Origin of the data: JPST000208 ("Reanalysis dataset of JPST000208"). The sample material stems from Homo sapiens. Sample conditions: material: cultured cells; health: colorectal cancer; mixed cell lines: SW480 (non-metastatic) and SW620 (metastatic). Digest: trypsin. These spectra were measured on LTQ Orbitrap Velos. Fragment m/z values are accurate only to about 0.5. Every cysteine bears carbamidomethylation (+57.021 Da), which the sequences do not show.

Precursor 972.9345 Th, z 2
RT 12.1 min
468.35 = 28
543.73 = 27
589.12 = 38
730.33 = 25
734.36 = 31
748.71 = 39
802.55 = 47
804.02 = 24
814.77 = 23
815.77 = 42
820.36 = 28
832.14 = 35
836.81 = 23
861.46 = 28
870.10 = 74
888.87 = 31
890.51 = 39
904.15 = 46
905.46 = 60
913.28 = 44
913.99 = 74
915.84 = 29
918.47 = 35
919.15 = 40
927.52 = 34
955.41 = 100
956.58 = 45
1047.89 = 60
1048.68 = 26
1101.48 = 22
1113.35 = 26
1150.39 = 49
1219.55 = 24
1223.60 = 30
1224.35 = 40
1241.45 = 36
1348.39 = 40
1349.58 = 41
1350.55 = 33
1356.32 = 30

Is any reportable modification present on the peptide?
Nope.

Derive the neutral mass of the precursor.
Neutral mass: 1943.854 Da; formula: (m/z − 1.00728) × 2.

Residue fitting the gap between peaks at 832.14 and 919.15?
With a residue mass of 87.03, serine (S) matches the gap of 87.01.

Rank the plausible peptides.
  KMVTEDQSKATEECTST, probability 99%

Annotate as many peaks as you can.
y10	1113.35
y11 +Q	1241.45
y12 +D	1356.32
b5	589.12
b7 +DQ	832.14
b8 +S	919.15
b11 +KAT	1219.55
b12 +E	1348.39
b16(2+)	913.28
b10-NH3	1101.48
b13-H2O(2+)	730.33
a7	804.02
b12 M+1	1349.58

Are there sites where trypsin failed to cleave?
2 altogether: after K1 and K9.

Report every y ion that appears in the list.
y10, y11 and y12.

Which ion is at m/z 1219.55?
Peak at m/z 1219.55, assigned b11: the first 11 residues (KMVTEDQSKAT), charge 1+.